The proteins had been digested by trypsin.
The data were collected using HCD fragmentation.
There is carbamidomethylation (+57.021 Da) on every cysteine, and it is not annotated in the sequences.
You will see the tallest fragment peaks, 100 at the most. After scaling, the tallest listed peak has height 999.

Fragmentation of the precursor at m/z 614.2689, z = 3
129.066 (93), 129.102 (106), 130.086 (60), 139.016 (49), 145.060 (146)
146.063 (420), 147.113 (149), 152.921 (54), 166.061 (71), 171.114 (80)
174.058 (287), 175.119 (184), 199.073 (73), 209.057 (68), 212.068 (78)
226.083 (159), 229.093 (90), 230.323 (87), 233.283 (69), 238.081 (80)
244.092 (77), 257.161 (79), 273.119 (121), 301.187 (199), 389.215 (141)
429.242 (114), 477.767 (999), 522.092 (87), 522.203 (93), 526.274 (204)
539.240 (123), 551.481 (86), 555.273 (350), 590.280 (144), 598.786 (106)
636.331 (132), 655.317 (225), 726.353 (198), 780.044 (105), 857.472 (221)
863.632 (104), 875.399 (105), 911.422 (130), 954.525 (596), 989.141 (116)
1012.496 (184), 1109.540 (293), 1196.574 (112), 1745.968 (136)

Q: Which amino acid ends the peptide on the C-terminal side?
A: The residue is lysine (K).

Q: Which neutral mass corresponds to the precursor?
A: M = (m/z − 1.00728) × 3 = 1839.785 Da.

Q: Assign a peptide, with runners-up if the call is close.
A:
1. [+42.0106]-MENNNSPTNAAEHNQK [0.99]

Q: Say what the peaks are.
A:
129.102 → y1-H2O
130.086 → y1-NH3
146.063 → a1
147.113 → y1
174.058 → b1
257.161 → y2-H2O
389.215 → y3
526.274 → y4
555.273 → y10^2
590.280 → y11-NH3^2
598.786 → y11^2
655.317 → y5
726.353 → y6
1109.540 → y10
1196.574 → y11

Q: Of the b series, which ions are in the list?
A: b1.

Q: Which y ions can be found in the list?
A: y1, y3, y4, y5, y6, y10 and y11.

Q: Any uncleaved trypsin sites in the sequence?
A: Count: 0.